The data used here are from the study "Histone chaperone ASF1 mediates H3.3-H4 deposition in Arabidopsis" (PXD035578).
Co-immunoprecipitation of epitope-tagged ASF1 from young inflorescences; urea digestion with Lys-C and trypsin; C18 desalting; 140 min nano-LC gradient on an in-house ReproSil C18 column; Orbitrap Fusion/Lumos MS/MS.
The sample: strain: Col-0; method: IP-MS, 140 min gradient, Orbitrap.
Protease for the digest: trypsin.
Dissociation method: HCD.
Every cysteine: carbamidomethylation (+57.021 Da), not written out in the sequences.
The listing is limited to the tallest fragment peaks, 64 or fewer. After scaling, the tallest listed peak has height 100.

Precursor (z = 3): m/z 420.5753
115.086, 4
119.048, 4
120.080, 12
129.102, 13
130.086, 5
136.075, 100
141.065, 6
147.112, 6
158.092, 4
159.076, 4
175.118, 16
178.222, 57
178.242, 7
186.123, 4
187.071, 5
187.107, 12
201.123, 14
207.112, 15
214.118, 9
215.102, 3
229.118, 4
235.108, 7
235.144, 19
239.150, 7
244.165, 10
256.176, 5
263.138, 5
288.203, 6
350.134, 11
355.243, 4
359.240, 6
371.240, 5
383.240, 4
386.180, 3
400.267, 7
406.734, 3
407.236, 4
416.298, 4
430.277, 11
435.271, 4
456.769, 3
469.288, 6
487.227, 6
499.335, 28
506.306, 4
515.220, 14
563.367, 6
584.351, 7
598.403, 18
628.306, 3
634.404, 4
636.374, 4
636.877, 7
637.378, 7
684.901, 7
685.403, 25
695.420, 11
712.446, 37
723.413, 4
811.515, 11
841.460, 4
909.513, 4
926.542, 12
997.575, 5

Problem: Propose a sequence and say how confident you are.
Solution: VYADVNVVRPK (99%)

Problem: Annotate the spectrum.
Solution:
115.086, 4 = unassigned
119.048, 4 = unassigned
120.080, 12 = unassigned
129.102, 13 = y1-H2O
130.086, 5 = y1-NH3
136.075, 100 = imm(Y)
141.065, 6 = unassigned
147.112, 6 = y1
158.092, 4 = unassigned
159.076, 4 = internal-AD-CO
175.118, 16 = unassigned
178.222, 57 = unassigned
178.242, 7 = unassigned
186.123, 4 = internal-VN-CO
187.071, 5 = internal-AD
187.107, 12 = internal-DV-CO
201.123, 14 = unassigned
207.112, 15 = internal-YA-CO
214.118, 9 = internal-VN
215.102, 3 = internal-DV
229.118, 4 = unassigned
235.108, 7 = internal-YA
235.144, 19 = a2
239.150, 7 = unassigned
244.165, 10 = y2
256.176, 5 = internal-VR
263.138, 5 = b2
288.203, 6 = unassigned
350.134, 11 = internal-YAD
355.243, 4 = internal-VVR
359.240, 6 = unassigned
371.240, 5 = unassigned
383.240, 4 = y3-NH3
386.180, 3 = unassigned
400.267, 7 = y3
406.734, 3 = unassigned
407.236, 4 = unassigned
416.298, 4 = unassigned
430.277, 11 = unassigned
435.271, 4 = unassigned
456.769, 3 = unassigned
469.288, 6 = internal-NVVR
487.227, 6 = unassigned
499.335, 28 = y4
506.306, 4 = unassigned
515.220, 14 = unassigned
563.367, 6 = unassigned
584.351, 7 = unassigned
598.403, 18 = y5
628.306, 3 = unassigned
634.404, 4 = unassigned
636.374, 4 = unassigned
636.877, 7 = unassigned
637.378, 7 = unassigned
684.901, 7 = unassigned
685.403, 25 = unassigned
695.420, 11 = y6-NH3
712.446, 37 = y6
723.413, 4 = unassigned
811.515, 11 = y7
841.460, 4 = unassigned
909.513, 4 = y8-NH3
926.542, 12 = y8
997.575, 5 = y9

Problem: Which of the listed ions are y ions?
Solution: y1, y2, y3, y4, y5, y6, y7, y8 and y9.

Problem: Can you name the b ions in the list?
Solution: b2.

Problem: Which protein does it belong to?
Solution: Casein kinase II subunit alpha-4, chloroplastic (CKA4, O64816), residues 104 to 114 (not unique: other genes encoding it, 2).